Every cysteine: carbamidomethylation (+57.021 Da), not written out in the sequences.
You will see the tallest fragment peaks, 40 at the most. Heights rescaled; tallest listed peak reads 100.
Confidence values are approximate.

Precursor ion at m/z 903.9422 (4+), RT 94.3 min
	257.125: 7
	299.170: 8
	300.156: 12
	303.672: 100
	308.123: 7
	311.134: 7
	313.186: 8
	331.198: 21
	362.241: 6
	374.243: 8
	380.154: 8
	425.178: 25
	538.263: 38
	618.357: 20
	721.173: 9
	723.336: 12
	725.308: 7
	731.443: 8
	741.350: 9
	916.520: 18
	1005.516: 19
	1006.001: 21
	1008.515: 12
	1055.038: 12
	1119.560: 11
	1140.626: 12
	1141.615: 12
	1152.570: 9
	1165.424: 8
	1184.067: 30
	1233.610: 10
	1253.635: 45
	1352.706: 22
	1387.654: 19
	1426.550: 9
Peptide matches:
#1 QQANLADVSGYVEEVYSGHNVVSSYNAIQQSKK (good)
Modified residues: none
Molecular formula: C156H242N44O55
Calculated monoisotopic mass: 3611.7492 Da
Precursor error: -2.6 ppm
Source protein: ABC transporter ATP-binding protein (IGS65_003580, A0AAX1K4F0)
Location: 196-228
Taxon: Streptococcus mutans
Residues whose order the peaks leave open: A3-D7, V8-Y11, Y16-V21, S23-Y25, N26-A27, S31-K33
Ion assignments:
	257.125: 7 <b2>
	299.170: 8 <ANL internal>
	300.156: 12 <LAD internal>
	303.672: 100 <?>
	308.123: 7 <SGY internal>
	311.134: 7 <b3-NH3>
	313.186: 8 <NVV internal>
	331.198: 21 <?>
	362.241: 6 <y3>
	374.243: 8 <?>
	380.154: 8 <?>
	425.178: 25 <b4-NH3>
	538.263: 38 <b5-NH3>
	618.357: 20 <y5>
	721.173: 9 <?>
	723.336: 12 <b7-H2O>
	725.308: 7 <?>
	731.443: 8 <y6>
	741.350: 9 <b7>
	916.520: 18 <y8>
	1005.516: 19 <y18^2>
	1006.001: 21 <?>
	1008.515: 12 <?>
	1055.038: 12 <y19^2>
	1119.560: 11 <y20^2>
	1140.626: 12 <?>
	1141.615: 12 <?>
	1152.570: 9 <?>
	1165.424: 8 <?>
	1184.067: 30 <y21^2>
	1233.610: 10 <y22^2>
	1253.635: 45 <y11>
	1352.706: 22 <y12>
	1387.654: 19 <?>
	1426.550: 9 <?>

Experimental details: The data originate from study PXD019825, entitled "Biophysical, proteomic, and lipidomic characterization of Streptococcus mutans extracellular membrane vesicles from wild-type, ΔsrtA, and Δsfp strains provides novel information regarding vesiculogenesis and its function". This sample is of Streptococcus mutans serotype C origin. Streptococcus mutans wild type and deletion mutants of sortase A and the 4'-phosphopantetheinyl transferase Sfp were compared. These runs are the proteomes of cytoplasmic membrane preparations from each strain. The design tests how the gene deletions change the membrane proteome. Experimental condition: material: cytoplasmic membrane; medium: Terleckyj defined medium; genotype: wild type. Protein digestion was performed with trypsin. Acquisition was done on Q Exactive HF.